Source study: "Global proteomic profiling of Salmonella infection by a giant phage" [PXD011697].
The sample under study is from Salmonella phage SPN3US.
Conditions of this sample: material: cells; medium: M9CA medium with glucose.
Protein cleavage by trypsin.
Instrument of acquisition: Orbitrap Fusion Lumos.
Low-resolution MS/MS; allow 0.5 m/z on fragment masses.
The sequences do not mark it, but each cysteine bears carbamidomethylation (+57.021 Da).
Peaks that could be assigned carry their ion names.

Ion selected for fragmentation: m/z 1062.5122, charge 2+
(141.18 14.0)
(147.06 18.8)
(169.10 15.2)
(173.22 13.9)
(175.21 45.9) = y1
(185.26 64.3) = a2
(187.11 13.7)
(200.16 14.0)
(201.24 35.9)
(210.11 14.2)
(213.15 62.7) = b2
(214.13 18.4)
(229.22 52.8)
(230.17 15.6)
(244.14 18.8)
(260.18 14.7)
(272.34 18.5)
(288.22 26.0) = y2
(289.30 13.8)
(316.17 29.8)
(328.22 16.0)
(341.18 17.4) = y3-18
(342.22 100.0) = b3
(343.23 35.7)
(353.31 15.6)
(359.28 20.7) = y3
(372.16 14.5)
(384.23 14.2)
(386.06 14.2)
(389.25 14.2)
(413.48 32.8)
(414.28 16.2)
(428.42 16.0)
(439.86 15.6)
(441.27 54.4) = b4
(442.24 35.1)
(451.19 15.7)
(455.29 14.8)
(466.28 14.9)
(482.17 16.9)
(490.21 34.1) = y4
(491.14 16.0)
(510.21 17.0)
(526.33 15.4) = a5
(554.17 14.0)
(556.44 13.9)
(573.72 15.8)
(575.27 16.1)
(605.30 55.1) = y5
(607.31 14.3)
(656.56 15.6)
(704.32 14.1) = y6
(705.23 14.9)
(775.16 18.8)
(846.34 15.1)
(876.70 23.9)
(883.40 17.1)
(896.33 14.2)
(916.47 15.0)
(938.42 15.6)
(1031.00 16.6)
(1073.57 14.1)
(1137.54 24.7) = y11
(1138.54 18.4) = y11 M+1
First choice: IVEVLGDNM[Oxidation]GTGM[Oxidation]AVDMALR, probability 0.99
Modifications: oxidation on M9 and oxidation on M13
Calculated monoisotopic mass: 2123.0061 Da
Precursor error: +1.8 ppm
Explained intensity: 38%
Bond coverage: 10 of 19
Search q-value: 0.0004
Order not shown by the fragments: I1-V2, L5-M9, G10-A14